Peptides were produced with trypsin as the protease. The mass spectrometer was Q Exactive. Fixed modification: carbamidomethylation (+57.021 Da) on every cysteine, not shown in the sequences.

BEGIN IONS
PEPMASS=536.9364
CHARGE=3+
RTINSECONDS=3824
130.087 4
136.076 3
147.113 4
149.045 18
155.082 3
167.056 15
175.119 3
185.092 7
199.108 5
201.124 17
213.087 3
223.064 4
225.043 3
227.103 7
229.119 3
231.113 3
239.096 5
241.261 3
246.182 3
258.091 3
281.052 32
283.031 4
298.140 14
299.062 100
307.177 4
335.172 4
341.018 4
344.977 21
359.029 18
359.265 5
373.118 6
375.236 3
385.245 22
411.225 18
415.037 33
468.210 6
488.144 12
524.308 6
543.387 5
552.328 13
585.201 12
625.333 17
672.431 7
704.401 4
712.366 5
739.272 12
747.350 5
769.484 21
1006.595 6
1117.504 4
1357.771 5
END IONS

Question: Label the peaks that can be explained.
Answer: 147.113 [y1 +K] | 246.182 [y2 +V] | 359.265 [y3 +I] | 543.387 [y5 +AI] | 672.431 [y6 +E] | 769.484 [y7 +P] | 385.245 [y7^2] | 213.087 [b2 +DP] | 373.118 [b3 +C] | 488.144 [b4 +D] | 585.201 [b5 +P] | 739.272 [b7 +PG] | 130.087 [y1-NH3] | 1006.595 [y10-H2O] | 552.328 [y11-H2O^2] | 185.092 [a2] | 298.140 [PEA internal] | 411.225 [PEAI internal] | 524.308 [PEAII internal]

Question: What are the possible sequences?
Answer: DPCDPPGTPEAIIVK (0.99)

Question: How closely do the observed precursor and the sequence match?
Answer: Computed m/z 536.9361, giving +0.5 ppm error.

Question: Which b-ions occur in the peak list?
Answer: b2, b3, b4, b5 and b7.